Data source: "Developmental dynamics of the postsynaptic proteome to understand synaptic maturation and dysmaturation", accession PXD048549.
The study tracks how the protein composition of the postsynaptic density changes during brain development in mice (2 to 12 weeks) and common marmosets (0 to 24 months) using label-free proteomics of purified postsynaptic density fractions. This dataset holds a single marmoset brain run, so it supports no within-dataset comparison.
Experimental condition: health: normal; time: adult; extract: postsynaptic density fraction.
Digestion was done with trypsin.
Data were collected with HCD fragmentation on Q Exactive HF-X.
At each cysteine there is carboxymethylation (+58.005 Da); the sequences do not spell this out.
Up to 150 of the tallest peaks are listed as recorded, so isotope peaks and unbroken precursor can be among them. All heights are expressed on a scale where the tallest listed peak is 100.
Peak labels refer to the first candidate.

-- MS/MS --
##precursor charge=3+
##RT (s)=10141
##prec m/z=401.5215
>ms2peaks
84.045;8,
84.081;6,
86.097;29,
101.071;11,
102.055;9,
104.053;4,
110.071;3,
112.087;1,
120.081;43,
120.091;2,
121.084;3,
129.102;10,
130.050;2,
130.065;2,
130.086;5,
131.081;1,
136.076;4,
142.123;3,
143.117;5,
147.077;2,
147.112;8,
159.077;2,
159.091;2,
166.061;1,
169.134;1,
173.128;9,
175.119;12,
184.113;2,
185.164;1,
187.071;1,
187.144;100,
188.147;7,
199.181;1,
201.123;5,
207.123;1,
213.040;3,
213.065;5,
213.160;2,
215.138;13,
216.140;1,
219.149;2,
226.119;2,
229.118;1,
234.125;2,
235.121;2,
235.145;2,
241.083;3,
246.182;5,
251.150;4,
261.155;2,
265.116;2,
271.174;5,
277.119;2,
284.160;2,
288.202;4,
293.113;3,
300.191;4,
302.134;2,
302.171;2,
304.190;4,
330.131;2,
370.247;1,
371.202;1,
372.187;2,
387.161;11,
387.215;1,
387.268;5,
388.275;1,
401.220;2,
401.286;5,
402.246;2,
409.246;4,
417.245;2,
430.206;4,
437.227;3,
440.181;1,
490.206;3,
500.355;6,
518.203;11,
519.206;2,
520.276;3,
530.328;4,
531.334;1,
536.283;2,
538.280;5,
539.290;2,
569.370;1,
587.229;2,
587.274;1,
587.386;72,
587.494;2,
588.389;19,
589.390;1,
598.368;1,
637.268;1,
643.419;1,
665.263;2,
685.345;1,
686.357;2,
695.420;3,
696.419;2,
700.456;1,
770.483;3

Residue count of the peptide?
Residues: 9.

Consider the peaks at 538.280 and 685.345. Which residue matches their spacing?
Subtraction gives 147.065, which matches the residue mass of phenylalanine (F) (147.068).

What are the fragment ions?
147.112 y1, 246.182 y2, 409.246 y3, 538.280 y4, 685.345 y5, 387.161 b3, 518.203 b4, 665.263 b5, 129.102 y1-H2O, 130.086 y1-NH3, 520.276 y4-H2O, 490.206 a4, 84.045 imm(E-H2O), 84.081 imm(K-NH3), 102.055 imm(E), 104.053 imm(M), 112.087 imm(R-NH3), 120.081 imm(F), 136.076 imm(Y), 121.084 imm(F) iso1, 519.206 b4 iso1

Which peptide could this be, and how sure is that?
DRDMFEYVK
Estimated probability: 99%

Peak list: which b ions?
b3, b4 and b5.

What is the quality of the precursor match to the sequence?
Error -0.9 ppm vs. calculated m/z 401.5219.

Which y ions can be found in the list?
y1, y2, y3, y4 and y5.

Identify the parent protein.
NADH dehydrogenase [ubiquinone] 1 subunit C2 (NDUFC2, A0A5F4WLQ6, Callithrix jacchus), residues 87 to 95.